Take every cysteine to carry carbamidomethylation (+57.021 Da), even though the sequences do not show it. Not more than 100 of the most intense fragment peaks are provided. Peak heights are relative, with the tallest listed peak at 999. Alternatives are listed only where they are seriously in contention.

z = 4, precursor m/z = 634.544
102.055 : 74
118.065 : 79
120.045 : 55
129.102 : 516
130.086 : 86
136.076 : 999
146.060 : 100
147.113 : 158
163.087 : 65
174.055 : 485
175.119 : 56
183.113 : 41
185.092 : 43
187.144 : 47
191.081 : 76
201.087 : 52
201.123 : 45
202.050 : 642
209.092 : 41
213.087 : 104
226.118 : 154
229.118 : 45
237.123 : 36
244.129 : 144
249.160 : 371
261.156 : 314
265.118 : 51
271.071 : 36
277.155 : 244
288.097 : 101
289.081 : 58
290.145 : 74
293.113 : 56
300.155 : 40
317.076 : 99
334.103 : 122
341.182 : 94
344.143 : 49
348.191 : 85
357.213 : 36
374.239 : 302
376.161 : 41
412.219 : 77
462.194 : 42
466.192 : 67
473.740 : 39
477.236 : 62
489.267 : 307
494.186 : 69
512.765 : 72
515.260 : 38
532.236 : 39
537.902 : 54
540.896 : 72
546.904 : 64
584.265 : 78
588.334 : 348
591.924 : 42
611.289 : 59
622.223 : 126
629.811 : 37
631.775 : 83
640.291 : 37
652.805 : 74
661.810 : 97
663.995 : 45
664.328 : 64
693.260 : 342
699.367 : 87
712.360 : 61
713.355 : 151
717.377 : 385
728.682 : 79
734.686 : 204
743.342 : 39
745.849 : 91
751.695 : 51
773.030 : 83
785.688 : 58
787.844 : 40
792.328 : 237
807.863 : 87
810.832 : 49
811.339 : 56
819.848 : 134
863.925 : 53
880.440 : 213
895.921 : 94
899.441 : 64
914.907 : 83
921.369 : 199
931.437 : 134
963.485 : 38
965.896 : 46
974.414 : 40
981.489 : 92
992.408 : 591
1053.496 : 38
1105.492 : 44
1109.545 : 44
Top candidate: W(diox)DPDKAGDKPHM(ox)QTYEVDLNK
ID confidence: highly likely, 90%
Modifications: dioxidation on W1 and oxidation on M12 | Molecular formula: C109H163N29O39S | Calculated monoisotopic mass: 2534.1384 Da | Matched intensity: 47% | Bond coverage: 16 of 20 | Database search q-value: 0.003 | Source protein: Succinate dehydrogenase [ubiquinone] iron-sulfur subunit, mitochondrial (SDHB, P21912) | Position in protein: 47-67 | Organism: Homo sapiens | Residues the ladder does not order: P3-D4, G7-K9, P10-H11
Peaks accounted for:
| m/z | ion |
|---|---|
| 147.113 | y1 |
| 261.156 | y2 |
| 374.239 | y3 |
| 489.267 | y4 |
| 588.334 | y5 |
| 717.377 | y6 |
| 880.440 | y7 |
| 981.489 | y8 |
| 1109.545 | y9 |
| 745.849 | y12++ |
| 895.921 | y15++ |
| 931.437 | y16++ |
| 663.995 | y17+++ |
| 734.686 | y19+++ |
| 773.030 | y20+++ |
| 334.103 | b2 |
| 640.291 | b11++ |
| 974.414 | b16++ |
| 129.102 | y1-H2O |
| 130.086 | y1-NH3 |
| 244.129 | y2-NH3 |
| 357.213 | y3-NH3 |
| 699.367 | y6-H2O |
| 963.485 | y8-H2O |
| 863.925 | y15-CH4SO++ |
| 899.441 | y16-CH4SO++ |
| 631.775 | b11-NH3++ |
| 819.848 | b14-NH3++ |
| 965.896 | b16-NH3++ |
| 191.081 | a1 |
| 341.182 | int(PDK) |
| 344.143 | int(EVD) |
| 412.219 | int(PDKA) |
| 584.265 | int(PDKAGD) |
| 102.055 | imm E |
| 136.076 | imm Y |
| 664.328 | y17+++ iso1 |

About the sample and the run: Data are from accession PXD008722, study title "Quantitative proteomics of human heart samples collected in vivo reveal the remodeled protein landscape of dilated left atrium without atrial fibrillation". Sample origin: Homo sapiens. Sample conditions: material: right atrium biopsy; clinical group: mitral valve regurgitation; fraction: 5. The protease used was trypsin. Mass spectrometer: Q Exactive. Fragmentation method: HCD.